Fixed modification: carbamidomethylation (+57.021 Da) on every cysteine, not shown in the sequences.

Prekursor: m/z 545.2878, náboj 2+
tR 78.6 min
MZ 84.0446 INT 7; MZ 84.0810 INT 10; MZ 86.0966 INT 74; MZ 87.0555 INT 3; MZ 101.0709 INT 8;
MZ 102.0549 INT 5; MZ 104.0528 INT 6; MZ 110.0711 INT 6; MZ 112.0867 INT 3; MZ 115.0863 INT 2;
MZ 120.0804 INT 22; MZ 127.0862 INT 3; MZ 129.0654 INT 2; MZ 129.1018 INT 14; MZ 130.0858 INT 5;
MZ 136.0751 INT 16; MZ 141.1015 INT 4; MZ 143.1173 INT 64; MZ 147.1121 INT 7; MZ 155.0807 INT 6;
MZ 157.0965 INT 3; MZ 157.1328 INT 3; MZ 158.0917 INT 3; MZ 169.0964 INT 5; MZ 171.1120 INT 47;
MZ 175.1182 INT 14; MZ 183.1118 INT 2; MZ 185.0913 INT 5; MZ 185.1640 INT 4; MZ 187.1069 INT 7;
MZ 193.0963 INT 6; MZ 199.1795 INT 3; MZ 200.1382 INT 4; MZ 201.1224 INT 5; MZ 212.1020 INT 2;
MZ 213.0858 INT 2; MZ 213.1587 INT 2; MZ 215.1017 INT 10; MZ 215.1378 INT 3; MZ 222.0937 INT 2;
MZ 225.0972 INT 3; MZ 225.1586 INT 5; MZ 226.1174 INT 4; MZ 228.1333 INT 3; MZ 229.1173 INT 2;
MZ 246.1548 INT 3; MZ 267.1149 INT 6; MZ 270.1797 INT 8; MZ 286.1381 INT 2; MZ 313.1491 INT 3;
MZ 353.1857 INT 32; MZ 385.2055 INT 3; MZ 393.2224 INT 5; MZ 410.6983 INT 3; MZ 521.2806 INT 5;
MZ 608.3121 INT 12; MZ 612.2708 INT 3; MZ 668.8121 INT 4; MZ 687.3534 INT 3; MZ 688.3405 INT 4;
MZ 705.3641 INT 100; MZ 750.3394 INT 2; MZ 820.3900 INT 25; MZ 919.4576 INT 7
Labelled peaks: y6 705.3641, immonium L/I 86.0966, a2 143.1173, b2 171.1120, y6 2+ 353.1857, y7 820.3900, immonium F 120.0804, y1 175.1182, y5 608.3121, int. VD 215.1017, immonium Q 101.0709, b3 270.1797, int. VD-CO 187.1069, immonium Q-NH3 84.0446, y8 919.4576, y3 393.2224, int. PS 185.0913, y4 521.2806, int. LV-CO 185.1640, y6-NH3 688.3405, immonium R-NH3 112.0867, y6-H2O 687.3534, b4 385.2055, y2 246.1548, int. PS-CO 157.0965, int. PSQ 313.1491, y1-NH3 158.0917, y7 2+ 410.6983, int. LV 213.1587, int. DP 213.0858
Call: GLVDPSQFAR
Conf.: confident
Could also be: -
Modified residues: none | Chemical formula: C48H76N14O15 | Calculated mass: 1088.5615 Da | Matched intensity: 75% | Backbone bonds with an ion: 8 of 9 | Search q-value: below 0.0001 | Organism: Sparus aurata | Measured neutral mass: 1088.561 Da | Residues the ladder does not order: G1-L2

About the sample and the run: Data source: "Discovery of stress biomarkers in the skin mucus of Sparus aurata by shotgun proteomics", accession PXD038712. Source species: Sparus aurata. Sample details: material: skin mucus; treatment: hypoxia. The digesting enzyme was trypsin. The spectra were recorded on Q Exactive.